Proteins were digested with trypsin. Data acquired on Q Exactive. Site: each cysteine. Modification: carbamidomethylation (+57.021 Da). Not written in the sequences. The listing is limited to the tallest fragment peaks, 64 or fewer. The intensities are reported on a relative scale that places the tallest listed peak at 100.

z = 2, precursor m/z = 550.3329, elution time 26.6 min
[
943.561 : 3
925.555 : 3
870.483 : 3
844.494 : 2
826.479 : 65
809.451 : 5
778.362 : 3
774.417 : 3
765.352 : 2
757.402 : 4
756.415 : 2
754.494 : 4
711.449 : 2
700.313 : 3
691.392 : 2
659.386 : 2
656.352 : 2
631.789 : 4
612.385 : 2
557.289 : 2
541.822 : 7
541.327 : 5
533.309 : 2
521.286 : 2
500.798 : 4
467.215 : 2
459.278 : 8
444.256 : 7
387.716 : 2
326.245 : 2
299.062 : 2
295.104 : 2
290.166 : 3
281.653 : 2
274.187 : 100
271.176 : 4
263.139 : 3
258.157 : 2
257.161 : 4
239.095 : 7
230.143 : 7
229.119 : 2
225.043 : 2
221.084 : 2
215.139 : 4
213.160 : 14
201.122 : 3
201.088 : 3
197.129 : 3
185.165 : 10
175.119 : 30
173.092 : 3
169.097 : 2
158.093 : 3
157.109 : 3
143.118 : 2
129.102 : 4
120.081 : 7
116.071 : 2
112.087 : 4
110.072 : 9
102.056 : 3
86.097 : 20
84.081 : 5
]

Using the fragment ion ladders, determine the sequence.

Converting the precursor at m/z 550.3329 (2+) to neutral mass gives 1098.651 Da.

In the y series, reading runs from the C-terminus and begins at water plus a proton (19.018):
y1 175.119: +156.101 = R
y2 274.187: +99.068 = V
y 844.494: +570.307 = an unread stretch
y 943.561: +99.067 = V
Remainder from the last y ion to MH+: 156.10 = R

b ions: N-terminus first, starting mass one proton (1.007):
b 612.385: +611.378 = an unread stretch
b 711.449: +99.064 = V
b 826.479: +115.030 = D
b 925.555: +99.076 = V
Final b -> MH+ less water: 156.09 = R

The complement of y 844.494 lies 356.21 from b 612.385: an unread stretch

Together the steps give RV[gap 356.21]VDVR, with each open stretch written as its mass.

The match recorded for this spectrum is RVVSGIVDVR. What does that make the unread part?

356.21 Da is VSGI, whose residues add up to 356.206.
Its calculated mass is 1098.651 Da, and the precursor gives 1098.651.

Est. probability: 90%
Lower-ranked matches: VLITVDGARR, 5%
Identified fragments (first sequence): 86.097 = imm. L/I; 112.087 = imm. R-NH3; 157.109 = y1-H2O+; 158.093 = y1-NH3+; 175.119 = y1+; 185.165 = IV-CO internal; 213.160 = IV internal; 257.161 = y2-NH3+; 274.187 = y2+; 541.327 = p-H2O++; 541.822 = p-NH3++; 612.385 = b6+; 711.449 = b7+; 809.451 = b8-NH3+; 826.479 = b8+; 844.494 = y8+; 925.555 = b9+; 943.561 = y9+